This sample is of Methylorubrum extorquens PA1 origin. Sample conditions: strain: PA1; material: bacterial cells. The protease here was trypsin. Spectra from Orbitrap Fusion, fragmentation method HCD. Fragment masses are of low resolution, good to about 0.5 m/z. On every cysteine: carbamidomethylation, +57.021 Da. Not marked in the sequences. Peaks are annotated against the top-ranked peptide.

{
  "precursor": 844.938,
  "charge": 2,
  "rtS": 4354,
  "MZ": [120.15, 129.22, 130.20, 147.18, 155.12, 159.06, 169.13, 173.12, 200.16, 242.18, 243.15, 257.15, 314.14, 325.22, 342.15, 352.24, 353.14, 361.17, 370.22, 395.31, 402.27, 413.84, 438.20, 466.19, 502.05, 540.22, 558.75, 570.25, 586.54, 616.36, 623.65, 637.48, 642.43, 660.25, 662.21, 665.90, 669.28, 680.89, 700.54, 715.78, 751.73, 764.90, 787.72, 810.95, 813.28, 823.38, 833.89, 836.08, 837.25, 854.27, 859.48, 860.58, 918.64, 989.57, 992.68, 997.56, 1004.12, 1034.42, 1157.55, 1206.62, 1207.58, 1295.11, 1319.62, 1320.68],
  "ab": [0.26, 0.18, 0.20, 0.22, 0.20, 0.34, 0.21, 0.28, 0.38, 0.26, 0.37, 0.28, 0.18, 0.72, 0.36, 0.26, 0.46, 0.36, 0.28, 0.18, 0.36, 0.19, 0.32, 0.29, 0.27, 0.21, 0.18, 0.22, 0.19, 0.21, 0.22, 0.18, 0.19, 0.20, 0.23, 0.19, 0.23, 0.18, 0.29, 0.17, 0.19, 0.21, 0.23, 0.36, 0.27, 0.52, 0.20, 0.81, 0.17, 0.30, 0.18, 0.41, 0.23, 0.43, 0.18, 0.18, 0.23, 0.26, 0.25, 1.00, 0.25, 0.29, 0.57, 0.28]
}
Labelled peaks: [(147.18, "y1+"), (402.27, "y4+"), (616.36, "y6+"), (860.58, "y8+"), (989.57, "y9+"), (1206.62, "y11+"), (1319.62, "y12+"), (200.16, "b2+"), (257.15, "b3+"), (370.22, "b4+"), (540.22, "b6+"), (129.22, "y1-H2O+"), (130.20, "y1-NH3+"), (352.24, "b4-H2O+"), (353.14, "b4-NH3+"), (836.08, "precursor-H2O++"), (120.15, "F immonium"), (1207.58, "y11+ isotope"), (1320.68, "y12+ isotope")]
Best match: QAGIIGCEPFVN[+0.9840]GVVK
Confidence: 98%
Modified residues: deamidation on N12
Calculated monoisotopic mass: 1687.8603 Da
Explained intensity: 38%
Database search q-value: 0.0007
From protein: tRNA (guanine-N(7)-)-methyltransferase (trmB, A0A2N9ANV7)
Organism: Methylorubrum extorquens